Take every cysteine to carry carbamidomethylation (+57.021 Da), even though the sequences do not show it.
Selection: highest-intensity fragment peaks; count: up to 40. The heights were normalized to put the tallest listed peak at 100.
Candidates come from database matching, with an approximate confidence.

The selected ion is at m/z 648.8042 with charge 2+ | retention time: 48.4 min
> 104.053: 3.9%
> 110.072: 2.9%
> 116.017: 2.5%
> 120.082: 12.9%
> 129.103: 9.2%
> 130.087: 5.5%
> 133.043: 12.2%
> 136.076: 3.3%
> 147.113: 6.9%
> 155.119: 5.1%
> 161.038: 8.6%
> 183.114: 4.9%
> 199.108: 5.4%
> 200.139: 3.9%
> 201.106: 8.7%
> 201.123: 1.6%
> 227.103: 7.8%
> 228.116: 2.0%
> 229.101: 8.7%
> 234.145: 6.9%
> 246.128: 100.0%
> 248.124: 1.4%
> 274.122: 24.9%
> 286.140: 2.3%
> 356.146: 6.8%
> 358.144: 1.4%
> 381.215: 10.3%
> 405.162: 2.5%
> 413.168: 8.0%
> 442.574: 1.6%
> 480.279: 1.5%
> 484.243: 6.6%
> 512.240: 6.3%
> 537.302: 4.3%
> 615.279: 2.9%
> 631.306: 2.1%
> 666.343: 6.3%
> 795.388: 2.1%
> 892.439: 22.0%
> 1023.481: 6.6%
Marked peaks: 147.113 = y1, 234.145 = y2, 381.215 = y3, 480.279 = y4, 537.302 = y5, 666.343 = y6, 795.388 = y7, 892.439 = y8, 1023.481 = y9, 512.240 = y9++, 274.122 = b2, 405.162 = b3, 129.103 = y1-H2O, 130.087 = y1-NH3, 133.043 = a1, 246.128 = a2, 199.108 = int(PE-CO), 201.106 = int(MP-CO), 227.103 = int(PE), 229.101 = int(MP), 286.140 = int(EGV), 356.146 = int(PEE), 358.144 = int(MPE), 413.168 = int(PEEG), 104.053 = immonium M, 120.082 = immonium F
Candidates:
- CIMPEEGVFSK (high, 99%)
Elemental formula: C56H89N13O18S2; From protein: MOSC domain protein (FUT82_13405, A0A0B7GUE3); Position in protein: 117-127

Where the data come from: Sample details: material: cell pellet. Peptides were generated by digestion with trypsin. MS/MS acquired on Q Exactive.